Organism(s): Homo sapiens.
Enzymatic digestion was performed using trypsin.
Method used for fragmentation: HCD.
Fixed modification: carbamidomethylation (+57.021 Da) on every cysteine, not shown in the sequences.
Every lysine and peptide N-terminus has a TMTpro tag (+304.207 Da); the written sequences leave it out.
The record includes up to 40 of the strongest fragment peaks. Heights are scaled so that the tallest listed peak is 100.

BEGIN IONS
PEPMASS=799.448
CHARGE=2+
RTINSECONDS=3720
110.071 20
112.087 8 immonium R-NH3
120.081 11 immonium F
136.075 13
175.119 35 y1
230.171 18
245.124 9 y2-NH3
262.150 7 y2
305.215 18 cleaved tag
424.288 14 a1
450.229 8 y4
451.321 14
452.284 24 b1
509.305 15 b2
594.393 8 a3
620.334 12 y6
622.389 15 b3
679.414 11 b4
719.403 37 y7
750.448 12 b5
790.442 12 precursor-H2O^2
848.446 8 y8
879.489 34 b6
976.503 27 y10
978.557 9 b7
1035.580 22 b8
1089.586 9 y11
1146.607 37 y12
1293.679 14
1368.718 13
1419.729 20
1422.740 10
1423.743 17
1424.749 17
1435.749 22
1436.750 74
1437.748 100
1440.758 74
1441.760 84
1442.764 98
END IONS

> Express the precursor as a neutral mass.
From (m/z − 1.00728) × 2 we get 1596.881 Da.

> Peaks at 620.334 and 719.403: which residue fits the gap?
For a gap of 99.069, the match is valine (V), with residue mass 99.068.

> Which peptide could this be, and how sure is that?
#1 FGLGAEVGISTSR (confidence 99%)